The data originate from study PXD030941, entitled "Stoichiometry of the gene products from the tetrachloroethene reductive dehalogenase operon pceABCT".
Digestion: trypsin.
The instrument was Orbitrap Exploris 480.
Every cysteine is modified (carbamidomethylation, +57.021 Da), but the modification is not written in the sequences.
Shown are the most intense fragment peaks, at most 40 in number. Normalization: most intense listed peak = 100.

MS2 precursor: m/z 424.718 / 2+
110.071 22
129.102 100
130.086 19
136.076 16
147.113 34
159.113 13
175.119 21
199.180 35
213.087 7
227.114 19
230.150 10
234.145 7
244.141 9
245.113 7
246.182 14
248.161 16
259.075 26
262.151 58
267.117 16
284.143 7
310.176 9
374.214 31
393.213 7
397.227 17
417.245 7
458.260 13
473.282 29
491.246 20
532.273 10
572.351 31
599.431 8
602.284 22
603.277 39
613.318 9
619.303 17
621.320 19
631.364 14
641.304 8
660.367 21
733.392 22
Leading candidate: EM(+15.99)VVGAAR 99%
Modified residues: oxidation on M2
Chemical formula: C34H61N11O12S
Explained intensity: 23%
Measured neutral mass: 847.421 Da
Specificity: one end was not made by the enzyme
Order taken from the database: E1-M2, G5-A6
Fragment annotation:
110.071 22 ?
129.102 100 ?
130.086 19 ?
136.076 16 ?
147.113 34 ?
159.113 13 ?
175.119 21 y1
199.180 35 ?
213.087 7 b2-CH4SO
227.114 19 ?
230.150 10 ?
234.145 7 ?
244.141 9 ?
245.113 7 ?
246.182 14 ?
248.161 16 ?
259.075 26 b2-H2O
262.151 58 ?
267.117 16 ?
284.143 7 ?
310.176 9 ?
374.214 31 y4
393.213 7 ?
397.227 17 ?
417.245 7 ?
458.260 13 ?
473.282 29 y5
491.246 20 ?
532.273 10 ?
572.351 31 y6
599.431 8 ?
602.284 22 ?
603.277 39 b6
613.318 9 ?
619.303 17 ?
621.320 19 ?
631.364 14 ?
641.304 8 ?
660.367 21 ?
733.392 22 ?